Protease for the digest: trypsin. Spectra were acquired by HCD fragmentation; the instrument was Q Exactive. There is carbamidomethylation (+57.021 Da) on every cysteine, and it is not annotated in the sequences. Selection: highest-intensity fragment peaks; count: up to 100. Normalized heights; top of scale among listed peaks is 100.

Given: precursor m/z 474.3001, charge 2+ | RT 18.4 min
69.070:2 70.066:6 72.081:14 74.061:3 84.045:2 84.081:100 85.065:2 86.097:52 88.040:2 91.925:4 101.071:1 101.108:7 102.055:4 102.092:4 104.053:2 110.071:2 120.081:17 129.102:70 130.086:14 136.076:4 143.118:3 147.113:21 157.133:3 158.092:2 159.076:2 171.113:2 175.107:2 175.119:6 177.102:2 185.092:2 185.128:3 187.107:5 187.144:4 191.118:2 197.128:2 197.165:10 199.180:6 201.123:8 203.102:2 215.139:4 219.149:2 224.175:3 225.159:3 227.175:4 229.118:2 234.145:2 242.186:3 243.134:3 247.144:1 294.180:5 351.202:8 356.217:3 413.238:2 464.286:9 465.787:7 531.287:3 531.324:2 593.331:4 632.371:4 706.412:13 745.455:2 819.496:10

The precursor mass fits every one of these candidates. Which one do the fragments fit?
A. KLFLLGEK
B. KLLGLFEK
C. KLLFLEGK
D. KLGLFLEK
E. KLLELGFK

The answer is E. The b and y ions that match come to 4 for A, 5 for B, 5 for C, 4 for D and 8 for E.

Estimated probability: 99%
Ions assigned: {"147.113": "y1", "294.180": "y2", "351.202": "y3", "464.286": "y4", "593.331": "y5", "706.412": "y6", "819.496": "y7", "242.186": "b2", "129.102": "y1-H2O", "130.086": "y1-NH3", "224.175": "b2-H2O", "225.159": "b2-NH3", "234.145": "b4-NH3(2+)", "101.108": "a1", "465.787": "prec-NH3(2+)", "356.217": "LLE internal", "413.238": "LELG internal", "84.045": "imm E-H2O", "84.081": "imm K-NH3", "86.097": "imm L/I", "102.055": "imm E", "120.081": "imm F"}